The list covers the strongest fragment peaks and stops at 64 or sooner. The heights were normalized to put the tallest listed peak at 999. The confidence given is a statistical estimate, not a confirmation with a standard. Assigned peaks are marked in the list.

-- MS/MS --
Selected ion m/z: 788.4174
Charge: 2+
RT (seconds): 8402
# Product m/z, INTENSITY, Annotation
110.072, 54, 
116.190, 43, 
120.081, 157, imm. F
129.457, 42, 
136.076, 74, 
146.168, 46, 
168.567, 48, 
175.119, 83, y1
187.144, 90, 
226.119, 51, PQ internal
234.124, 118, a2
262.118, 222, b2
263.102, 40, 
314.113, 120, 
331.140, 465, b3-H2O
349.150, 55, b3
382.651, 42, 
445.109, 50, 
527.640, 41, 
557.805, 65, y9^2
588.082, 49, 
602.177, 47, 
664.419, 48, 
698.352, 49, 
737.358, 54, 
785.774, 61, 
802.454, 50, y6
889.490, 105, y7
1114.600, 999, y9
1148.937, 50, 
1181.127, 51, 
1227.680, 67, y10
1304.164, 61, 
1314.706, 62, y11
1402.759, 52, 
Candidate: NFSIPQSLTNLWR
Probability correct: 99%
Modifications: none | Molecular formula: C72H110N20O20 | Calculated monoisotopic mass: 1574.8205 Da | Precursor mass error: -0.2 ppm | Bond coverage: 6 of 12 | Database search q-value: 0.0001 | From protein: Chloride intracellular channel protein (CLIC1, A0A671WYM6) | Residues: 197-209 | Organism: Sparus aurata | Measured neutral mass: 1574.820 Da | Residues the ladder does not order: N1-F2, P5-Q6, L8-W12

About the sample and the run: This sample is of Sparus aurata origin. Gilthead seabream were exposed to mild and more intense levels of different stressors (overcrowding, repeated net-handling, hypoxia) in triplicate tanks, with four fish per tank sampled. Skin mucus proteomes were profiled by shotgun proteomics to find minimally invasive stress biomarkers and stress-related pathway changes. Sample conditions: material: skin mucus; treatment: hypoxia. Proteolytic enzyme: trypsin. Data acquired on Q Exactive.